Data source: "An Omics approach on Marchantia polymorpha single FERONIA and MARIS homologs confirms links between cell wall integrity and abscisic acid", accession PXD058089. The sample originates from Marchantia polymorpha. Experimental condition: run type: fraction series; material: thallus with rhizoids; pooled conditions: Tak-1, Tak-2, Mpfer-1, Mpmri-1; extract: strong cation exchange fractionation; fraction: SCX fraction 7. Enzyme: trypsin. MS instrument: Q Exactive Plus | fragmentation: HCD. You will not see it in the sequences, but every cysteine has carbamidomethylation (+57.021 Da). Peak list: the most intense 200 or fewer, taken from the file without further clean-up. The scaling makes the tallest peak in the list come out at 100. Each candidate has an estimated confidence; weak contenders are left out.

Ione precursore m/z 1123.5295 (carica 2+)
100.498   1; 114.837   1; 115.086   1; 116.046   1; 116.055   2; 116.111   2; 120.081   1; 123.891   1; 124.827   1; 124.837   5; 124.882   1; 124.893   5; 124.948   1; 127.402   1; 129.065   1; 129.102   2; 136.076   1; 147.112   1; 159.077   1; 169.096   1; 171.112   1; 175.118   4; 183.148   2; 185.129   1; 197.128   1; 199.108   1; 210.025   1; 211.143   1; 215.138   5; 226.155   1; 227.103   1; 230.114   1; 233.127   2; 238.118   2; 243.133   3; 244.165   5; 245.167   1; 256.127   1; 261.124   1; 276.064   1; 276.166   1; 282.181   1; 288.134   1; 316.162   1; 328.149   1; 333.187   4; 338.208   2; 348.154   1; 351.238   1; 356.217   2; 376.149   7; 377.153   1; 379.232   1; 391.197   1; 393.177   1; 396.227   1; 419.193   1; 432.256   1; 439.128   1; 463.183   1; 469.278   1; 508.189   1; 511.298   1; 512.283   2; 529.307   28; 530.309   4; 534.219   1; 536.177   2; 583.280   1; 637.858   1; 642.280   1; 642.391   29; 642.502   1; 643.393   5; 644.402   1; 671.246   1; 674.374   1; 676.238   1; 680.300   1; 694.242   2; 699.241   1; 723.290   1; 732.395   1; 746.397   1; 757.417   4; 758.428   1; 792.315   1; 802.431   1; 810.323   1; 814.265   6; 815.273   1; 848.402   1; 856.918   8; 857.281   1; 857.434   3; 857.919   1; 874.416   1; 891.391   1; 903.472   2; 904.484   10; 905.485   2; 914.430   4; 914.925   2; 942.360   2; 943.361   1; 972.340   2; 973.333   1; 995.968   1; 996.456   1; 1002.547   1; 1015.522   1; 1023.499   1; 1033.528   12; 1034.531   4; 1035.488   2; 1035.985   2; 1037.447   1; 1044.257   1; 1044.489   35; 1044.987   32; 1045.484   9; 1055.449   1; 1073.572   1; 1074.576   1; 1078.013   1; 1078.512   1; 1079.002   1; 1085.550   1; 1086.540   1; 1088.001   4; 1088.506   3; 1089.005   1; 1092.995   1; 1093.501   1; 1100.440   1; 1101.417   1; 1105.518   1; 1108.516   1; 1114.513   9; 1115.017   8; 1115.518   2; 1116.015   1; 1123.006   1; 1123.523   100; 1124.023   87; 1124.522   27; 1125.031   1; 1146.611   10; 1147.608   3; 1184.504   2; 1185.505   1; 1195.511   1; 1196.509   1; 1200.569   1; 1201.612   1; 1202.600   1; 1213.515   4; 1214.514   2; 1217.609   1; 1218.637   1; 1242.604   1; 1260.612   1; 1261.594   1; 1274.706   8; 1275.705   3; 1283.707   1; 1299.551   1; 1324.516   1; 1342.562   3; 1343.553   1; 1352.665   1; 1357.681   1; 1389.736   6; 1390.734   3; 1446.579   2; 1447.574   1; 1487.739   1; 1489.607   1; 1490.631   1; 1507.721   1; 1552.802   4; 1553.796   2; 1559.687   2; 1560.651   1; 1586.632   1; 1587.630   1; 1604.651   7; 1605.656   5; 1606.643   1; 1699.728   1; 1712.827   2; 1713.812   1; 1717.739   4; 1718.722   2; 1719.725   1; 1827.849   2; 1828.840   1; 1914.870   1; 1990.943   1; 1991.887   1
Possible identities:
1. ASPYDCYDKLEFDIPVGTR (prob. 0.99)
Mods: only the fixed ones
Molecular formula: C100H148N24O33S
Error: +3.7 ppm
Matched intensity: 83%
Cleavages seen: 18 of 18
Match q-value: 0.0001
Stretches of unproven order: none
Explained peaks:
  120.081 immonium F
  136.076 immonium Y
  159.077 b2
  175.118 y1
  183.148 int IP-28
  197.128 int PV
  211.143 int IP
  215.138 int LE-28
  233.127 int PY-28
  238.118 b3-18
  243.133 int LE
  256.127 b3
  261.124 int PY
  276.064 int DC
  276.166 y2
  316.162 y3-17
  333.187 y3
  348.154 int SPY
  376.149 int PYD
  377.153 int PYD+i
  391.197 a4
  419.193 b4
  432.256 y4
  439.128 int YDC
  463.183 int SPYD
  511.298 y5-18
  512.283 y5-17
  529.307 y5
  530.309 y5+i
  534.219 b5
  536.177 int PYDC
  637.858 y11^2
  642.391 y6
  643.393 y6+i
  644.402 y6+2i
  676.238 b6-18
  694.242 b6
  699.241 int PYDCY
  757.417 y7
  814.265 int PYDCYD
  815.273 int PYDCYD+i
  848.402 y14-17^2
  856.918 y14^2
  904.484 y8
  905.485 y8+i
  914.430 y15^2
  914.925 y15^2+i
  972.340 b8
  995.968 y16^2
  1015.522 y9-18
  1033.528 y9
  1034.531 y9+i
  1035.488 y17-18^2
  1035.985 y17-18^2+i
  1044.489 y17^2
  1044.987 y17^2+i
  1045.484 y17^2+2i
  1088.001 y18^2
  1088.506 y18^2+i
  1089.005 y18^2+2i
  1100.440 b9
  1114.513 precursor-18^2
  1115.017 precursor-18^2+i
  1115.518 precursor-18^2+2i
  1116.015 precursor-18^2+3i
  1123.523 precursor^2
  1124.023 precursor^2+i
  1124.522 precursor^2+2i
  1125.031 precursor^2+3i
  1146.611 y10
  1147.608 y10+i
  1195.511 b10-18
  1196.509 b10-18+i
  1213.515 b10
  1214.514 b10+i
  1274.706 y11
  1275.705 y11+i
  1342.562 b11
  1343.553 b11+i
  1389.736 y12
  1390.734 y12+i
  1552.802 y13
  1553.796 y13+i
  1586.632 b13-18
  1587.630 b13-18+i
  1604.651 b13
  1605.656 b13+i
  1699.728 b14-18
  1712.827 y14
  1717.739 b14
  1827.849 y15
  1828.840 y15+i